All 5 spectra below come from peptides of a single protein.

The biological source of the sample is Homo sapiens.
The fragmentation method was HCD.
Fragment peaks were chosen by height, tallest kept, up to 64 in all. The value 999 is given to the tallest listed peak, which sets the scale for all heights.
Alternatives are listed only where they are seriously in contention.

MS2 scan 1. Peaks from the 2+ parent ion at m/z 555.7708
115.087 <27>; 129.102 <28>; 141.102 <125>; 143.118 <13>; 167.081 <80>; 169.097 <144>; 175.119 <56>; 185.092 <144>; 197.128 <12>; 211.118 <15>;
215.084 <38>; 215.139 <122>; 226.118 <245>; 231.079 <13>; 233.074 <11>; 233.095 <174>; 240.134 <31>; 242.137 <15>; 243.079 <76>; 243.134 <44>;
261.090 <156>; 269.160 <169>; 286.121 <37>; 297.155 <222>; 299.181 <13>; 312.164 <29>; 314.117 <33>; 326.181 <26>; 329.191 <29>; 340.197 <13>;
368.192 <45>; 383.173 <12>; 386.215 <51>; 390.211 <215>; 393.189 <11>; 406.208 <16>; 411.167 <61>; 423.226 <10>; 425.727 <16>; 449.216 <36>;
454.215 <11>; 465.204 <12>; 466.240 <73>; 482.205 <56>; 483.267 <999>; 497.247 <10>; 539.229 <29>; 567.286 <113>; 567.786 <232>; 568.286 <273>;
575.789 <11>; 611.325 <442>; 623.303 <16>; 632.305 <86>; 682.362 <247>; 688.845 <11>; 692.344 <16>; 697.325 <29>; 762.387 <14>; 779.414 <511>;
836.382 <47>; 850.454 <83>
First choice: EMAPAGAPGPGR
Confidence: very high
Other contenders: none
Fragment assignments: 175.119: y1 | 329.191: y3 | 386.215: y4 | 483.267: y5 | 611.325: y7 | 682.362: y8 | 779.414: y9 | 390.211: y9++ | 850.454: y10 | 425.727: y10++ | 261.090: b2 | 312.164: y3-NH3 | 466.240: y5-NH3 | 762.387: y9-NH3 | 243.079: b2-H2O | 314.117: b3-H2O | 411.167: b4-H2O | 482.205: b5-H2O | 539.229: b6-H2O | 233.095: a2 | 141.102: int AP-CO | 169.097: int AP | 226.118: int PAG | 240.134: int APA | 297.155: int APAG

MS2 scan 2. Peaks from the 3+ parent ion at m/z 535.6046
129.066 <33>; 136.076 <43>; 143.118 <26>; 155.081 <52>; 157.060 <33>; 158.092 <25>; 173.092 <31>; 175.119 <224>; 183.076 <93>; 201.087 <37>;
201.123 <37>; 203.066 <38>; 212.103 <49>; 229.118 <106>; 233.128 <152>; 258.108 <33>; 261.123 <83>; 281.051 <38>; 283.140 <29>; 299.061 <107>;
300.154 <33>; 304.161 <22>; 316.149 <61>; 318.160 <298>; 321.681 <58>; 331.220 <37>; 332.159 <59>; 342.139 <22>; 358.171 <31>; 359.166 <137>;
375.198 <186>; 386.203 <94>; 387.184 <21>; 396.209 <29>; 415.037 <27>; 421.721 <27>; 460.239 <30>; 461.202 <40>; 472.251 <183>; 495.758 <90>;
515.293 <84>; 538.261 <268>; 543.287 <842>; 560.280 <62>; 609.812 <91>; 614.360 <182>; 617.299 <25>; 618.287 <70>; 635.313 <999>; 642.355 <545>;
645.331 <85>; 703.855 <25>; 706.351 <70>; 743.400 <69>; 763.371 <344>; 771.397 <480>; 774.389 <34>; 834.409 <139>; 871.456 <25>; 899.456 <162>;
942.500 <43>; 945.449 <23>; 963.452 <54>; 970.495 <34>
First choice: RSDLAVEAGAPYAER
Confidence: very high
Other contenders: none
Fragment assignments: 175.119: y1 | 304.161: y2 | 375.198: y3 | 538.261: y4 | 635.313: y5 | 318.160: y5++ | 706.351: y6 | 763.371: y7 | 834.409: y8 | 963.452: y9 | 359.166: b3 | 472.251: b4 | 543.287: b5 | 642.355: b6 | 321.681: b6++ | 771.397: b7 | 386.203: b7++ | 421.721: b8++ | 899.456: b9 | 970.495: b10 | 158.092: y1-NH3 | 358.171: y3-NH3 | 261.123: y4-NH3++ | 617.299: y5-H2O | 618.287: y5-NH3 | 945.449: y9-H2O | 342.139: b3-NH3 | 515.293: a5 | 614.360: a6 | 743.400: a7 | 871.456: a9 | 942.500: a10 | 129.066: int AG | 173.092: int EA-CO | 183.076: int EA-H2O | 201.087: int EA | 201.123: int DL-CO | 203.066: int SD | 229.118: int DL | 258.108: int EAG | 300.154: int DLA | 316.149: int SDL | 332.159: int APY | 387.184: int SDLA | 461.202: int PYAE | 136.076: imm Y

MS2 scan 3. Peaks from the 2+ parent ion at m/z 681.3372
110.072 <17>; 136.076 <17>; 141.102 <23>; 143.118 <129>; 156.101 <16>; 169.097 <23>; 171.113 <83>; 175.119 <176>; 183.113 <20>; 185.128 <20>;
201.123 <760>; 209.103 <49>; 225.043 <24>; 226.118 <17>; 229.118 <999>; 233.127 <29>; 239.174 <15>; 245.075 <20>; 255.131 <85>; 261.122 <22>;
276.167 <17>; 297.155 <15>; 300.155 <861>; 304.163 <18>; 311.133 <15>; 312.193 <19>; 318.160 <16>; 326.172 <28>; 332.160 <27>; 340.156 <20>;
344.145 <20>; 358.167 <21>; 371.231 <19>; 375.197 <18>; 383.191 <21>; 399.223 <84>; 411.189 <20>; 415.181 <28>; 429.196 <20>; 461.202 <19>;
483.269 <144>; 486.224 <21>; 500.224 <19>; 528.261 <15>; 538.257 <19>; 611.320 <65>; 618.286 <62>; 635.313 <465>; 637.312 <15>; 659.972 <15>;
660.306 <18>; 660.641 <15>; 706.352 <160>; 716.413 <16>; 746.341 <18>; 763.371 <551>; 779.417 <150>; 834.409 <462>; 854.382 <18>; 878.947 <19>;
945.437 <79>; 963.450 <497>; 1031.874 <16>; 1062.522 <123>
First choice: DLAVEAGAPYAER
Confidence: very high
Other contenders: none
Fragment assignments: 175.119: y1 | 304.163: y2 | 375.197: y3 | 538.257: y4 | 635.313: y5 | 706.352: y6 | 763.371: y7 | 834.409: y8 | 963.450: y9 | 1062.522: y10 | 229.118: b2 | 300.155: b3 | 399.223: b4 | 528.261: b5 | 358.167: y3-NH3 | 618.286: y5-NH3 | 746.341: y7-NH3 | 945.437: y9-H2O | 201.123: a2 | 371.231: a4 | 141.102: int AP-CO | 143.118: int AV-CO | 169.097: int AP | 171.113: int AV | 185.128: int LA | 226.118: int GAP | 233.127: int PY-CO | 261.122: int PY | 297.155: int AGAP | 332.160: int APY | 461.202: int PYAE | 136.076: imm Y

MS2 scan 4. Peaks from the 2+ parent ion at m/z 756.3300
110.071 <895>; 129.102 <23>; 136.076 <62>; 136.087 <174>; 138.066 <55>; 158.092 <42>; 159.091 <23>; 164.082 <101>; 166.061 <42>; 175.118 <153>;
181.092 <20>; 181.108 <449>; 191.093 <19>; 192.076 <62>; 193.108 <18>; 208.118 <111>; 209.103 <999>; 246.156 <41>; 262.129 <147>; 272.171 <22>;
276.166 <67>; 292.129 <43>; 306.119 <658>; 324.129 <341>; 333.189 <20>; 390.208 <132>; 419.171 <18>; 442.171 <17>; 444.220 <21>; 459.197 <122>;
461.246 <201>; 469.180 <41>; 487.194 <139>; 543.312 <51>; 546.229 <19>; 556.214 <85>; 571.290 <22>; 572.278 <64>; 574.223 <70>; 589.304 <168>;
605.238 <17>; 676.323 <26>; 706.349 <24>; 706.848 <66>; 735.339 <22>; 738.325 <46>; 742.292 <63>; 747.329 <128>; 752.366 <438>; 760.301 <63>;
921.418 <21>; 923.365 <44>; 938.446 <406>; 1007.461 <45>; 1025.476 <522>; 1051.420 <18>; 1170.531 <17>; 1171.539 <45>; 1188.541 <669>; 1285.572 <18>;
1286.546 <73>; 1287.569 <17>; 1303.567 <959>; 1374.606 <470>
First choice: HADYSWYQAGSAR
Confidence: high
Other contenders: none
Fragment assignments: 175.118: y1 | 246.156: y2 | 333.189: y3 | 390.208: y4 | 461.246: y5 | 589.304: y6 | 752.366: y7 | 938.446: y8 | 1025.476: y9 | 1188.541: y10 | 1303.567: y11 | 1374.606: y12 | 209.103: b2 | 324.129: b3 | 487.194: b4 | 574.223: b5 | 760.301: b6 | 923.365: b7 | 1051.420: b8 | 158.092: y1-NH3 | 444.220: y5-NH3 | 571.290: y6-H2O | 572.278: y6-NH3 | 735.339: y7-NH3 | 921.418: y8-NH3 | 1007.461: y9-H2O | 1170.531: y10-H2O | 1286.546: y11-NH3 | 191.093: b2-H2O | 306.119: b3-H2O | 469.180: b4-H2O | 556.214: b5-H2O | 742.292: b6-H2O | 181.108: a2 | 459.197: a4 | 546.229: a5 | 747.329: prec-H2O++ | 292.129: int YQ | 110.071: imm H | 136.076: imm Y | 159.091: imm W

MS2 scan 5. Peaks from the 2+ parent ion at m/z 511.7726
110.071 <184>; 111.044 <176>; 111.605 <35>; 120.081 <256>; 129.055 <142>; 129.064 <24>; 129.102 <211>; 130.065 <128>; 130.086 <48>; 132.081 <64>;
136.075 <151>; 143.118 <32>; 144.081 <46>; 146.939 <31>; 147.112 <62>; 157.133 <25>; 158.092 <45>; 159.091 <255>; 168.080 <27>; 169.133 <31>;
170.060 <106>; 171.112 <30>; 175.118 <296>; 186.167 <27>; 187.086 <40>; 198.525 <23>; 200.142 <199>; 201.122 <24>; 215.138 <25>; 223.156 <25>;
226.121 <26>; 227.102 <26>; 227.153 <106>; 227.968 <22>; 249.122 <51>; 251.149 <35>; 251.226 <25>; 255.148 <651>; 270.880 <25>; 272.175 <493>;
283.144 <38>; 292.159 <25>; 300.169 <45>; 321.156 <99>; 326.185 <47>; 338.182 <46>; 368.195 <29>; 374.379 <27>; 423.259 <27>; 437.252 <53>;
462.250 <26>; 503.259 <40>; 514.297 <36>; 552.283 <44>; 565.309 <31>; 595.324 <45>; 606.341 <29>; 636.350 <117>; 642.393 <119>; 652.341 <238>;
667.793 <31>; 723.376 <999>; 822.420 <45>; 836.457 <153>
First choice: WLAGGTVYR
Confidence: very high
Other contenders: none
Fragment assignments: 175.118: y1 | 338.182: y2 | 437.252: y3 | 595.324: y5 | 652.341: y6 | 723.376: y7 | 836.457: y8 | 300.169: b2 | 158.092: y1-NH3 | 321.156: y2-NH3 | 272.175: a2 | 503.259: prec-NH3++ | 129.064: int AG | 201.122: int TV | 136.075: imm Y | 159.091: imm W

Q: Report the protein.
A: Immunoglobulin superfamily member 8 (IGSF8, Q969P0).

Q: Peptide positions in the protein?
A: RSDLAVEAGAPYAER (223-237), DLAVEAGAPYAER (225-237), EMAPAGAPGPGR (346-357), WLAGGTVYR (446-454), HADYSWYQAGSAR (552-564).

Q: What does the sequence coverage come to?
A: The coverage comes to 49 of 613 residues, or 8%.